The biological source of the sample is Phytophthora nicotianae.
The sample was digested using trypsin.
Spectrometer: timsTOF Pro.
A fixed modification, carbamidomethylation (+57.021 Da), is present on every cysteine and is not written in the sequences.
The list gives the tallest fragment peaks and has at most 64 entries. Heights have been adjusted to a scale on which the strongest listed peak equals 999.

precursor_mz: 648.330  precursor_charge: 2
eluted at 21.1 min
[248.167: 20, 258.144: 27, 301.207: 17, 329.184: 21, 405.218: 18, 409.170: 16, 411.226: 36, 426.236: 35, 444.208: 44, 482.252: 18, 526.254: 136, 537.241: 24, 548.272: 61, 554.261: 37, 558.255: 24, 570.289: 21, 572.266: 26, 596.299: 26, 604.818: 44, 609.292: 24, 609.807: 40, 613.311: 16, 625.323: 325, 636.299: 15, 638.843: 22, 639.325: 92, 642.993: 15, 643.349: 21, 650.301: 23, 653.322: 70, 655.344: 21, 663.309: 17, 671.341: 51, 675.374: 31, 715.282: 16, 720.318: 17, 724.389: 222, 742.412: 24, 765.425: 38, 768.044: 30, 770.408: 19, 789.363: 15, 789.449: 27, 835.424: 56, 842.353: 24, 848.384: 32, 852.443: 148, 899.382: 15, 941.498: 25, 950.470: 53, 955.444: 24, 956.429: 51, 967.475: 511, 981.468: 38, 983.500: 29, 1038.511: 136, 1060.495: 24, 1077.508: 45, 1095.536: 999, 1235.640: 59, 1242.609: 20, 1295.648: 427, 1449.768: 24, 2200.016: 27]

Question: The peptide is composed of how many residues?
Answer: It contains 12 residues.

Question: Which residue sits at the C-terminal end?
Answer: K, that is, lysine.

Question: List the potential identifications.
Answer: SLGADQVVDYTK
ID confidence: 99%
Could also be: none found

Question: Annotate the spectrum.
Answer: b3+ (258.144), b4+ (329.184), y3+ (411.226), b5+ (444.208), y4+ (526.254), y10++ (548.272), b6-H2O+ (554.261), b6+ (572.266), y11-NH3++ (596.299), y11++ (604.818), y5+ (625.323), parent-H2O++ (639.325), b7-H2O+ (653.322), b7+ (671.341), y6+ (724.389), a8+ (742.412), b8+ (770.408), y7-NH3+ (835.424), y7+ (852.443), y8+ (967.475), y9+ (1038.511), y10+ (1095.536), parent+ (1295.648)

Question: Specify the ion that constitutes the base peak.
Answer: The annotation at m/z 1095.536 is y10+, which stands for the last 10 residues (GADQVVDYTK), charge 1+.

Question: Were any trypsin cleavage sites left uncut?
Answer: Count: 0.

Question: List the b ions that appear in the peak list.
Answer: b3, b4, b5, b6, b7 and b8.

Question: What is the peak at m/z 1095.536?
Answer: Ion: y10+. m/z: 1095.536. Corresponds to the last 10 residues (GADQVVDYTK), charge 1+.